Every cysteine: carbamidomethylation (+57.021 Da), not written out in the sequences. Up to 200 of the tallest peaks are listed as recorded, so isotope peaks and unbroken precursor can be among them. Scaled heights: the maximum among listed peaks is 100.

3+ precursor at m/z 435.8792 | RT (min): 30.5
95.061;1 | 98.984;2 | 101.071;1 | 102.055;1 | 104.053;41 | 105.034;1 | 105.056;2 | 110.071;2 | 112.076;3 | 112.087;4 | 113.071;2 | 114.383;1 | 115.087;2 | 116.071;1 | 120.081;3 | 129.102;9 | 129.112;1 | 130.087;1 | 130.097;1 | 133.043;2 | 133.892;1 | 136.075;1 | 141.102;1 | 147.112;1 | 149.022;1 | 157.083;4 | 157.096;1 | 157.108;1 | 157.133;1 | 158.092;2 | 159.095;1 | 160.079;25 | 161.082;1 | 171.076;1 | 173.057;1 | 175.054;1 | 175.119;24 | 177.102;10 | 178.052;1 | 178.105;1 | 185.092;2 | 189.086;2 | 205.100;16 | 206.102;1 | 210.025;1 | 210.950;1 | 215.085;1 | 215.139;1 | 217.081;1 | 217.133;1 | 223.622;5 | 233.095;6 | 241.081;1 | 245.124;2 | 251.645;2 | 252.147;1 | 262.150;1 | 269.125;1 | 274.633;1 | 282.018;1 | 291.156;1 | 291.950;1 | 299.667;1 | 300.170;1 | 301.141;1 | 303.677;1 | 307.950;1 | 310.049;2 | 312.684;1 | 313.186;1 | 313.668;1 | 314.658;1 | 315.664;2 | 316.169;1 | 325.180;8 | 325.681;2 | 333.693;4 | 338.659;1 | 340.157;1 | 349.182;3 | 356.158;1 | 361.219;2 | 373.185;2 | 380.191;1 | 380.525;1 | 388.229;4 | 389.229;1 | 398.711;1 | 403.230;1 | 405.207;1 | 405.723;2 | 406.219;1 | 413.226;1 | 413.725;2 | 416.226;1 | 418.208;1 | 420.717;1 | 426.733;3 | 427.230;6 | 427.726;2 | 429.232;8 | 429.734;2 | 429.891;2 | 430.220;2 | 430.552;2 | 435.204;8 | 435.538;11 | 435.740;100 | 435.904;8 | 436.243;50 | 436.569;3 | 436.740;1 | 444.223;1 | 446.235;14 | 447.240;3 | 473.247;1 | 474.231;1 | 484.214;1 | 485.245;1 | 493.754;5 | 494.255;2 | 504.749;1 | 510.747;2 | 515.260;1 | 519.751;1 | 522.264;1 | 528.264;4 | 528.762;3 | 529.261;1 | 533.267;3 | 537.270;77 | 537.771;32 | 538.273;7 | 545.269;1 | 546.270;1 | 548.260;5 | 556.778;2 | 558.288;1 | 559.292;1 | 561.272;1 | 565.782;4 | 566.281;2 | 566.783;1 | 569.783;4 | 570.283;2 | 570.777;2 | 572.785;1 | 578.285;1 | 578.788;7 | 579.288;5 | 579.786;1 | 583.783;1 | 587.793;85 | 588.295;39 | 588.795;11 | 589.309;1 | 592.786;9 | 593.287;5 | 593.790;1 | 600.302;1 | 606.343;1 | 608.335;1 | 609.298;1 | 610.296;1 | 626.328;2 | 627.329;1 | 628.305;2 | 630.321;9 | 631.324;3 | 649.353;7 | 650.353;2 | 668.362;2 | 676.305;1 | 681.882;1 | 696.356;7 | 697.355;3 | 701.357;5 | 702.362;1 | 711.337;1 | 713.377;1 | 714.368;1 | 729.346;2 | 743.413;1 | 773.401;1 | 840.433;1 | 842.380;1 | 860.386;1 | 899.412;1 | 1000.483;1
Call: MTSERAPSPSSR
Est. probability: 99%
Chemical formula: C51H88N18O20S
Mass error: +1.1 ppm
Bond coverage: 11 of 11
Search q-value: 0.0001
From protein: Serine/arginine repetitive matrix protein 2 (SRRM2, Q9UQ35)
Position in protein: 2419-2430
Species: Homo sapiens
Order not shown by the fragments: none
Annotation:
102.06 → imm(E)
104.05 → imm(M)
105.06 → imm(M)+i
112.09 → imm(R-NH3)
129.11 → imm(R)
157.10 → PS-CO internal
157.11 → y(1)-H2O
158.09 → y(1)-NH3
171.08 → TS-H2O internal
175.12 → y(1)
185.09 → PS internal
189.09 → TS internal
205.10 → a(2)
206.10 → a(2)+i
215.09 → b(2)-H2O
217.08 → SE internal
223.62 → y(4)²⁺
233.10 → b(2)
245.12 → y(2)-NH3
262.15 → y(2)
315.66 → y(6)²⁺
316.17 → y(6)²⁺+i
338.66 → b(6)²⁺
349.18 → y(3)
373.19 → SER internal
420.72 → y(8)-NH3²⁺
429.23 → y(8)²⁺
429.73 → y(8)²⁺+i
444.22 → SERA internal
446.24 → y(4)
447.24 → y(4)+i
474.23 → TSER internal
485.25 → y(9)-NH3²⁺
493.75 → y(9)²⁺
494.26 → y(9)²⁺+i
515.26 → y(5)-H2O
528.26 → y(10)-H2O²⁺
528.76 → y(10)-H2O²⁺+i
529.26 → y(10)-H2O²⁺+2i
533.27 → y(5)
537.27 → y(10)²⁺
537.77 → y(10)²⁺+i
538.27 → y(10)²⁺+2i
578.79 → y(11)-H2O²⁺
579.29 → y(11)-H2O²⁺+i
579.79 → y(11)-H2O²⁺+2i
587.79 → y(11)²⁺
588.30 → y(11)²⁺+i
588.80 → y(11)²⁺+2i
630.32 → y(6)
631.32 → y(6)+i
676.31 → b(6)
701.36 → y(7)
702.36 → y(7)+i
840.43 → y(8)-NH3
842.38 → b(8)-H2O
860.39 → b(8)

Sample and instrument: Organisms in this study: Homo sapiens and Mus musculus. Proteins were cut into peptides with trypsin. The experiment used Q Exactive as its mass spectrometer.